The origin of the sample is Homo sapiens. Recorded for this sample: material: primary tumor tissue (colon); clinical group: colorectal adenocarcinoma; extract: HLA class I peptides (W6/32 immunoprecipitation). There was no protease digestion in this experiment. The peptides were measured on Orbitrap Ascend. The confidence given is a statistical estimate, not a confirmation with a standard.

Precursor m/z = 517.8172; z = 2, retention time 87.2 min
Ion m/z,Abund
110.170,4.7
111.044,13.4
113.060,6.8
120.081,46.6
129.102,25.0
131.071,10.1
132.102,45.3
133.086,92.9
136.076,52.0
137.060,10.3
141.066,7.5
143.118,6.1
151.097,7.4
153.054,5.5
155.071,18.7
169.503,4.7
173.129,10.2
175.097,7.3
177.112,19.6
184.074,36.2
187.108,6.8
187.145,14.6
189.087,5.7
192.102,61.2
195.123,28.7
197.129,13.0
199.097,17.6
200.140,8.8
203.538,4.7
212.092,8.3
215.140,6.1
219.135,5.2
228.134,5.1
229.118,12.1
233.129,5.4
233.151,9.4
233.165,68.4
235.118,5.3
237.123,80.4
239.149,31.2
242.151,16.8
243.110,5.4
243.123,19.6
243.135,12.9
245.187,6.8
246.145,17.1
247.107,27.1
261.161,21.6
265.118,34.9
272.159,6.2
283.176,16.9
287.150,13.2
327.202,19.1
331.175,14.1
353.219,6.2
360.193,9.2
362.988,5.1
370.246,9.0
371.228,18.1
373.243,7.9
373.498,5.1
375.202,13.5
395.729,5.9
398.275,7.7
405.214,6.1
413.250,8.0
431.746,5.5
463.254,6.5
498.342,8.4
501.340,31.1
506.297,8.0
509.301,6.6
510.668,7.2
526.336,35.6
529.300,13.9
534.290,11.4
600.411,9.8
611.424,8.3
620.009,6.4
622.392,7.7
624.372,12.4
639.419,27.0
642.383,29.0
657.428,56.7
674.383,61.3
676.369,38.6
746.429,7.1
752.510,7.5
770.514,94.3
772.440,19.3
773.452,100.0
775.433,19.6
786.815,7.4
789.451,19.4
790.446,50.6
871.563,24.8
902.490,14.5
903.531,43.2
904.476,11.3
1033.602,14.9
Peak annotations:
mz,ion
132.10,y1
245.19,y2
373.24,y3
501.34,y4
600.41,y5
657.43,y6
770.51,y7
871.56,y8
265.12,b2
534.29,b5
790.45,b7
395.73,b7^2
903.53,b8
247.11,b2-H2O
360.19,b3-H2O
772.44,b7-H2O
237.12,a2
506.30,a5
509.30,precursor-NH3^2
272.16,internal-TLG
370.25,internal-KQL
371.23,internal-TLGV
398.28,internal-LGVK
413.25,internal-GVKQ
136.08,imm(Y)
Ranked matches: {"YTLGVKQLI": "99%"}
Chemical formula: C49H83N11O13
Monoisotopic mass: 1033.6172 Da
Error: +2.6 ppm
Share of listed intensity explained: 34%
Backbone bonds with an ion: 8 of 8
Neutral mass: 1033.620 Da
Residues whose order the peaks leave open: none